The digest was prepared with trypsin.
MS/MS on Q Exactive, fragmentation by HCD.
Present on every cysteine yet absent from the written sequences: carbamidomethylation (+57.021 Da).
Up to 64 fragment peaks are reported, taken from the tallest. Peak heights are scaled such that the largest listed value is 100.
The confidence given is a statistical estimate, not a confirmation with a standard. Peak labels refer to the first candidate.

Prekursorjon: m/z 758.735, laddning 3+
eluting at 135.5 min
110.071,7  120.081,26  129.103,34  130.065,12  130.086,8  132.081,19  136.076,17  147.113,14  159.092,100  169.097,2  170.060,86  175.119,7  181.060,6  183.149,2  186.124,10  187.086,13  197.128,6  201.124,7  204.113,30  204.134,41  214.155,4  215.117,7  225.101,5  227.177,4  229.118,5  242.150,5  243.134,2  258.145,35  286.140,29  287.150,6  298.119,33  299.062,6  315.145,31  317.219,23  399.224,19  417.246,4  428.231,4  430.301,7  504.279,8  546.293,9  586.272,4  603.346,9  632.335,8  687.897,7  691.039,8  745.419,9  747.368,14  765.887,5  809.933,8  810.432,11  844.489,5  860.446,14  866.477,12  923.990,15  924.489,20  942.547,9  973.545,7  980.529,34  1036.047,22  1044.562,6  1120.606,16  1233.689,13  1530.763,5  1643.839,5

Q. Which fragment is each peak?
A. 159.092 (imm W); 204.134 (y2); 129.103 (y1-H2O); 980.529 (y16²⁺); 298.119 (b2-NH3); 315.145 (b2); 317.219 (y3); 1036.047 (b16²⁺); 924.489 (y15²⁺+i); 136.076 (imm Y); 923.990 (y15²⁺); 147.113 (y1); 866.477 (y14²⁺); 810.432 (y13²⁺+i); 186.124 (y2-H2O); 745.419 (y12²⁺); 942.547 (y8); 809.933 (y13²⁺); 130.086 (y1-NH3); 687.897 (y11²⁺); 201.124 (internal LD-CO); 430.301 (y4); 287.150 (a2); 1044.562 (y17²⁺); 229.118 (internal LD); 1530.763 (b12); 765.887 (b12²⁺); 242.150 (internal QL); 428.231 (b3); 214.155 (internal QL-CO); 227.177 (internal LL); 243.134 (internal LE)

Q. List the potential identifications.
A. WQLDLEDLYRPTWQLLGK
Assignment confidence: 99%